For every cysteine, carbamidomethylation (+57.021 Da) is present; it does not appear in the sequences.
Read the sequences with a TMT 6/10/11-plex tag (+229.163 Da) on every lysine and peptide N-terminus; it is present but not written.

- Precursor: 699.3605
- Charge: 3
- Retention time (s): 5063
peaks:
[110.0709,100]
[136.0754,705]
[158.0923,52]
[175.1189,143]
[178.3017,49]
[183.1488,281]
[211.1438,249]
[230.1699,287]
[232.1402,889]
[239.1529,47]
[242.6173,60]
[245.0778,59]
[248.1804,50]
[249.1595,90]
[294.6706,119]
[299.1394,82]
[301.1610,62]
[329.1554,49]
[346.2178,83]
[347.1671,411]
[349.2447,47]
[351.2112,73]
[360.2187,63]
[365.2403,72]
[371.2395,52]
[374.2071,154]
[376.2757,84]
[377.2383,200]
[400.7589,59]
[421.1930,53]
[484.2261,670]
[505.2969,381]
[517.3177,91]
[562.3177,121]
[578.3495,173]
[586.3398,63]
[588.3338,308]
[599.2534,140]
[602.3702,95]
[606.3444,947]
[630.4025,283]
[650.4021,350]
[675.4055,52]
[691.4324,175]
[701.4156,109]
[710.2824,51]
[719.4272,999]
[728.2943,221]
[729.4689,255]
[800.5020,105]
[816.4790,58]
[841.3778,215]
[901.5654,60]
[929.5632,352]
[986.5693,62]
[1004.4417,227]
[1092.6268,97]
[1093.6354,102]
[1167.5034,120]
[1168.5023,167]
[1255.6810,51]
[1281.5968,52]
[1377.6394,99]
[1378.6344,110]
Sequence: FQTIPLYYIEDHN[+0.9840]GR [firm]
Formula: C94[13C]4H143N22[15N]O28; Error: +0.9 ppm; Intensity explained: 79%; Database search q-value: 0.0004; Precursor neutral mass: 2095.060 Da; Residues whose order the peaks leave open: none
Fragment annotation: H immonium = 110.0709, Y immonium = 136.0754, y1-17 = 158.0923, y1 = 175.1189, int(IP-28) = 183.1488, int(IP) = 211.1438, whole tag = 230.1699, y2 = 232.1402, y4^2+ = 242.6173, int(ED) = 245.0778, y3-18 = 329.1554, y3 = 347.1671, a1 = 349.2447, int(PLY) = 374.2071, b1 = 377.2383, y7^2+ = 421.1930, y4 = 484.2261, b2 = 505.2969, a3 = 578.3495, b3-18 = 588.3338, y5 = 599.2534, b3 = 606.3444, a4 = 691.4324, b4-18 = 701.4156, y6-18 = 710.2824, b4 = 719.4272, y6 = 728.2943, b5 = 816.4790, y7 = 841.3778, a6 = 901.5654, b6 = 929.5632, y8 = 1004.4417, b7 = 1092.6268, b7 iso1 = 1093.6354, y9 = 1167.5034, y9 iso1 = 1168.5023, b8 = 1255.6810, y11 = 1377.6394, y11 iso1 = 1378.6344

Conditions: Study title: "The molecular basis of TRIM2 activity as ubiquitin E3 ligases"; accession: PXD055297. Species listed for the study: Homo sapiens and Mus musculus. Recorded for this sample: method: TMT isobaric labelling, high pH reversed-phase fractionation, nanoLC-MS/MS DDA; fraction: fraction 3. Peptides were generated by digestion with trypsin. Acquired with HCD fragmentation.